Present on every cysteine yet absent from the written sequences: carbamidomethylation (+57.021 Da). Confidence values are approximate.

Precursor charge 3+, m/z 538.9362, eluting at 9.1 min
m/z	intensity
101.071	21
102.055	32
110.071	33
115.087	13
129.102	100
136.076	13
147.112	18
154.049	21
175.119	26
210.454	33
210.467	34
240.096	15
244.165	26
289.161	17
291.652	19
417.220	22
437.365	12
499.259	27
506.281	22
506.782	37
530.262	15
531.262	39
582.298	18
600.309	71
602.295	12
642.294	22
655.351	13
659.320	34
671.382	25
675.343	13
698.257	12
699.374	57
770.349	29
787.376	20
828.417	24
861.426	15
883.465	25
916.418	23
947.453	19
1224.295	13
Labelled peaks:
y1 +R 175.119
y2 +N 289.161
y3 +Q 417.220
y4 +N 531.262
y5 +Q 659.320
y6 +Q 787.376
y7 +E 916.418
b4 499.259
b5 +T 600.309
b6 +V 699.374
b7 +E 828.417
y5-NH3 642.294
y6-NH3 770.349
b5-H2O 582.298
b5-H2O^2+ 291.652
a6 671.382
imm(Q) 101.071
imm(E) 102.055
Sequence: RVNETVEQQNQNR - firm, 99%
Elemental formula: C63H107N25O25; Calculated mass: 1613.7870 Da; Bond coverage: 9 of 12; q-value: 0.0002; Measured neutral mass: 1613.787 Da; Order taken from the database: R1-E4

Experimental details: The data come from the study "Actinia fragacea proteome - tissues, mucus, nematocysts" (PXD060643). In terms of species, the sample is from Actinia fragacea. Conditions of this sample: material: nematocysts; extract: SDT buffer protein extract, trypsin digest. Proteins were proteolysed with trypsin. Run on Q Exactive HF.